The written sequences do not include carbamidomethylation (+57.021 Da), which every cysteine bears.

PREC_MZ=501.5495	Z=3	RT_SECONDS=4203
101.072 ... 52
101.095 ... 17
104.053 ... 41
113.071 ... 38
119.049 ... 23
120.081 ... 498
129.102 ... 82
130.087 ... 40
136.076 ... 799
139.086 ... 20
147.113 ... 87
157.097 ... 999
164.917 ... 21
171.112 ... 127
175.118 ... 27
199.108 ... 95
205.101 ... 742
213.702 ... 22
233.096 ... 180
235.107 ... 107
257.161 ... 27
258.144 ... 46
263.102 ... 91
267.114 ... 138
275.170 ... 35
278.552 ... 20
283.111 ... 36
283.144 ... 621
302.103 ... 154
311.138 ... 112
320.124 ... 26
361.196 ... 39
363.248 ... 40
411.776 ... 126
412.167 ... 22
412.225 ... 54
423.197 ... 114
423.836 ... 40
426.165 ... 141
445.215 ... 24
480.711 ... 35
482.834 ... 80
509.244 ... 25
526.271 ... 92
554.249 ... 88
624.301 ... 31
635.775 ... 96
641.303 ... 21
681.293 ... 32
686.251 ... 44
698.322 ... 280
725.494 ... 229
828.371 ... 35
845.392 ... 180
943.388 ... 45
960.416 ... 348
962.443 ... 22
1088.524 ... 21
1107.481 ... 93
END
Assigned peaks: 101.072: immonium Q, 104.053: immonium M, 120.081: immonium F, 129.102: y1-H2O, 130.087: y1-NH3, 136.076: immonium Y, 147.113: y1, 205.101: a2, 233.096: b2, 235.107: int FD-CO, 257.161: y2-H2O, 258.144: y2-NH3, 263.102: int FD, 275.170: y2, 283.144: int YF-CO, 311.138: int YF, 320.124: int DFG, 412.225: y3, 423.197: y7 2+, 426.165: int YFD, 480.711: y8 2+, 509.244: y4-NH3, 526.271: y4, 554.249: y9 2+, 635.775: y10 2+, 641.303: y5, 681.293: y6-NH3, 698.322: y6, 828.371: y7-NH3, 845.392: y7, 943.388: y8-NH3, 960.416: y8, 1107.481: y9
Candidate: TMYFDFGDNHQK
Probability: 99%
Modified residues: none; Elemental formula: C67H91N17O21S; Monoisotopic mass: 1501.6296 Da; Error: -2.0 ppm; From protein: UPF0297 protein BSQ49_03700 (BSQ49_03700, A0A3S6QN37); Organism: Liquorilactobacillus hordei; Measured neutral mass: 1501.627 Da; Order not fixed by the main ion series: T1-M2

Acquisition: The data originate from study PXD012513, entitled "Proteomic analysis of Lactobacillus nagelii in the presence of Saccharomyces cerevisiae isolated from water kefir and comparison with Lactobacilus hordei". Conditions of this sample: organism: Liquorilactobacillus hordei; strain: TMW 1.1822; material: whole culture cells; treatment: none (single culture); time: 10 hour; medium: water kefir medium. The proteins were cleaved with trypsin. Instrument: Q Exactive HF, HCD.